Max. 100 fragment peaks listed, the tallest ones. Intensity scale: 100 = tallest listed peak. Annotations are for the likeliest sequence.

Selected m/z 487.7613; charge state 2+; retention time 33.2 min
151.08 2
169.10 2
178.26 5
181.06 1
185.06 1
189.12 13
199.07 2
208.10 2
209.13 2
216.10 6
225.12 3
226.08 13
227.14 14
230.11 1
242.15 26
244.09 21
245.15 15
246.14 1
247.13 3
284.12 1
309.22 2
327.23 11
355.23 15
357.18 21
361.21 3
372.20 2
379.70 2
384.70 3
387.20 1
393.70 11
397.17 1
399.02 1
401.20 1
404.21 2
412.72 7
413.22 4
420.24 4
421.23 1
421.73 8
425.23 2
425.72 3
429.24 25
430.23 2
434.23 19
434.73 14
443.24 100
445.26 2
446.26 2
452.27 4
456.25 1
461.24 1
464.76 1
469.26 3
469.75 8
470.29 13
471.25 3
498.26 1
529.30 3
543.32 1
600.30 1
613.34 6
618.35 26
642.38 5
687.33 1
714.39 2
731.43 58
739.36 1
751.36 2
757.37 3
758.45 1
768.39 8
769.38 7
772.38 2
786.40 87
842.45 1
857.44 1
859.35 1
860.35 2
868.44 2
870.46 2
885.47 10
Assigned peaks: y2 +VA 189.12, y6 618.35, y7 +I 731.43, b2 +NE 244.09, b3 +I 357.18, b5 +KD 600.30, b6 +S 687.33, b7 +V 786.40, b7(2+) 393.70, b8 +V 885.47, b8(2+) 443.24, b2-H2O 226.08, b7-H2O 768.39, b7-NH3 769.38, b7-H2O(2+) 384.70, b8-NH3 868.44, b8-H2O(2+) 434.23, b8-NH3(2+) 434.73, a2 216.10, int DSVV 401.20, int KDSV 430.23
Interpretation: NEIKDSVVA
Confidence: 99%
Close rivals: nothing close
PTMs: none; Formula: C41H71N11O16; Monoisotopic mass: 973.5080 Da; Intensity explained: 63%; Cleavages seen: 6 of 8; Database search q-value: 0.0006; From protein: Elongation factor 2 (EEF2, P13639); Residues: 673-681; Neutral mass: 973.508 Da

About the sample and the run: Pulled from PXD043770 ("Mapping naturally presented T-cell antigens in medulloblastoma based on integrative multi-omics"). Source species: Homo sapiens. Sample conditions: material: brain tumor tissue; clinical group: medulloblastoma; extract: HLA class I immunoprecipitation (W6/32). The experiment did not involve protease digestion of the sample. Fragmentation: CID; instrument: Orbitrap Fusion Lumos.